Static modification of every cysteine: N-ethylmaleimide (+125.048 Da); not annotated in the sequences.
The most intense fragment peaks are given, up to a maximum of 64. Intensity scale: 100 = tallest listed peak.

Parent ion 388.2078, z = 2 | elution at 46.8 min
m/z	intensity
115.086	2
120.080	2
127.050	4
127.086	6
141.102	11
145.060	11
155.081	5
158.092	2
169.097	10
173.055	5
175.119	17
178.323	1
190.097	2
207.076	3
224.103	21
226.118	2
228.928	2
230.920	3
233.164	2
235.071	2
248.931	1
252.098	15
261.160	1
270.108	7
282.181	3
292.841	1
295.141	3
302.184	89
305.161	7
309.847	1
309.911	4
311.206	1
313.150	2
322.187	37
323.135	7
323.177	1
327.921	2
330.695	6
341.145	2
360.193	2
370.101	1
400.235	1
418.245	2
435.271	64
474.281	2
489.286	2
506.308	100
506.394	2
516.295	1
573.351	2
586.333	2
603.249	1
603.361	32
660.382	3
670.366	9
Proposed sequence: DGPALFR
How sure: 99%
Modifications: none
Elemental formula: C35H54N10O10
Mass error: -1.8 ppm
Bonds covered: 6 of 6
Measured neutral mass: 774.401 Da
Residues whose order the peaks leave open: none
Annotated peaks: y(1) (175.119), y(2) (322.187), y(3) (435.271), y(4) (506.308), y(5) (603.361), y(5)++ (302.184), y(6) (660.382), y(6)++ (330.695), b(2) (173.055), b(3) (270.108), b(4) (341.145), y(1)-NH3 (158.092), y(2)-NH3 (305.161), y(3)-NH3 (418.245), y(4)-NH3 (489.286), y(5)-NH3 (586.333), b(3)-H2O (252.098), b(4)-H2O (323.135), a(2) (145.060), a(4) (313.150), internal-GP-CO (127.086), internal-PA-CO (141.102), internal-GP (155.081), internal-PA (169.097), internal-GPA (226.118), internal-LF-CO (233.164), internal-LF (261.160), internal-PAL (282.181), Imm-F (120.080)

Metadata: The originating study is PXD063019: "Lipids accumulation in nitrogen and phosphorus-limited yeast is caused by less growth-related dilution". The study's record names Yarrowia lipolytica and Rhodotorula toruloides. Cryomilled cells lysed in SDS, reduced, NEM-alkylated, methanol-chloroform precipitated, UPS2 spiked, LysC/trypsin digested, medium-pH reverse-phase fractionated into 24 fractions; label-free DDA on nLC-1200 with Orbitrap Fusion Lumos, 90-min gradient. Sample conditions: strain: IFO0880; material: cells; method: label-free data-dependent acquisition, Orbitrap Fusion Lumos. Digestion was done with trypsin. Peptides were fragmented with HCD.